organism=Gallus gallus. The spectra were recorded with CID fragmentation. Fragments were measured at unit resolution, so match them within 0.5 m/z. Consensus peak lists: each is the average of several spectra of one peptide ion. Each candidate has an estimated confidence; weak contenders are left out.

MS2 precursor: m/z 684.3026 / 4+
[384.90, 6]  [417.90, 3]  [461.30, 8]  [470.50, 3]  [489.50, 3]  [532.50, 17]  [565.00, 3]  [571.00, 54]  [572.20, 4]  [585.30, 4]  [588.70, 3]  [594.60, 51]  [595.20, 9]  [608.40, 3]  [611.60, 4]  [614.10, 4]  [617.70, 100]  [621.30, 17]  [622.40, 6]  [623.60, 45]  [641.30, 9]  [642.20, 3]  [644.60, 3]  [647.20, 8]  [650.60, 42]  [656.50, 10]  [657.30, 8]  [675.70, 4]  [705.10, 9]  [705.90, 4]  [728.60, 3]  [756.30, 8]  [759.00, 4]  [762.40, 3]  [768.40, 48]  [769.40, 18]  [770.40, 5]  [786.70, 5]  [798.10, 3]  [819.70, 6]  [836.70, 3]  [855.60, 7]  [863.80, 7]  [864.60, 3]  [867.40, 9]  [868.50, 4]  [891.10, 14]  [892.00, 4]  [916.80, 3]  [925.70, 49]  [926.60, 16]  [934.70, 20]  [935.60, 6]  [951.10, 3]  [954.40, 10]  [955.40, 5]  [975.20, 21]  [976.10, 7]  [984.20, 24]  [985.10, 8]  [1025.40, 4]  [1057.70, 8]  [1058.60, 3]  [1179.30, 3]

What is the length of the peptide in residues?
It contains 23 residues.

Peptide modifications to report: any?
Yes. Present: carbamidomethylation on C9 and carbamidomethylation on C19.

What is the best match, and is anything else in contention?
ARPWGEHNC[Carbamidomethyl]YHGEDASVFC[Carbamidomethyl]TVNK
Conf.: firm

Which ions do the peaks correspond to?
461.30 [y4+], 621.30 [y5+], 768.40 [y6+], 867.40 [y7+], 954.40 [y8+], 951.10 [y16++], 705.10 [b11++], 532.50 [b13+++], 891.10 [b15++], 594.60 [b15+++], 934.70 [b16++], 623.60 [b16+++], 984.20 [b17++], 656.50 [b17+++], 975.20 [b17-H2O++], 571.00 [y10++ or b14+++], 622.40 [y5+ M+1], 769.40 [y6+ M+1], 868.50 [y7+ M+1], 955.40 [y8+ M+1]

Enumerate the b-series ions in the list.
b11, b13, b15, b16 and b17.

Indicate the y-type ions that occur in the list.
y4, y5, y6, y7, y8 and y16.

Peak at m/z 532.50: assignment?
It is b13+++ at m/z 532.50: the first 13 residues (ARPWGEHNCYHGE), charge 3+.